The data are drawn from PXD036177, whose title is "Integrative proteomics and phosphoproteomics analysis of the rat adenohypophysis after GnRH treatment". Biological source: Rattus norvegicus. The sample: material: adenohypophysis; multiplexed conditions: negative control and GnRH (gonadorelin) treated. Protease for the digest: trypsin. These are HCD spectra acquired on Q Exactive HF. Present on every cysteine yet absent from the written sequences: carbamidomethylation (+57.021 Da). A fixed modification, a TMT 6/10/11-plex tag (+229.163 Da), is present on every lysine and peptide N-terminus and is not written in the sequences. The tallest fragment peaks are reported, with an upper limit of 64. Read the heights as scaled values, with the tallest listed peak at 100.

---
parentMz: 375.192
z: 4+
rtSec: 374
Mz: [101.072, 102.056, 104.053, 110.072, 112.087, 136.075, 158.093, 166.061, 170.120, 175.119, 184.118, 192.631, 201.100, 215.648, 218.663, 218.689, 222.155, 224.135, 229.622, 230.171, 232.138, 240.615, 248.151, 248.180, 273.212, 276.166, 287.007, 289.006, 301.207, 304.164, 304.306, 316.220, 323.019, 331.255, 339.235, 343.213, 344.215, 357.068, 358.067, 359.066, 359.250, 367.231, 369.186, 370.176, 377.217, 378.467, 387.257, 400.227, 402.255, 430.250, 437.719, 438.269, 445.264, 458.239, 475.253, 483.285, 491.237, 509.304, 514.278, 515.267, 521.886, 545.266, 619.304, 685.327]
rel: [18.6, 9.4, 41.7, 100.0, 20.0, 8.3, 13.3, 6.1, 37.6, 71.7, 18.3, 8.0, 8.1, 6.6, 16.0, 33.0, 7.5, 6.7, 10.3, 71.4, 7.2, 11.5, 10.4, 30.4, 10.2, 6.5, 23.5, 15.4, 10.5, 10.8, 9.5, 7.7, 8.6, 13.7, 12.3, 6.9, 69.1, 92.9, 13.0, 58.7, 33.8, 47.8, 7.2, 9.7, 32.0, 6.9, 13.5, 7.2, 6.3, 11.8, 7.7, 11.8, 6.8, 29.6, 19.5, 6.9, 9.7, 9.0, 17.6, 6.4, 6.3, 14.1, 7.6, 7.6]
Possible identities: {"HQESCLHTTR": "99%"}
Modified residues: only the fixed ones | Monoisotopic mass: 1496.7357 Da | Explained intensity: 36% | Bonds covered: 7 of 9
Identified fragments:
y1 175.119
y2 276.166
y3 377.217
y4 514.278
y7++ 437.719
b1 367.231
b1++ 184.118
b2++ 248.151
y1-NH3 158.093
a1 339.235
Imm-Q 101.072
Imm-E 102.056
Imm-H 110.072
Imm-R-NH3 112.087
tag ion 230.171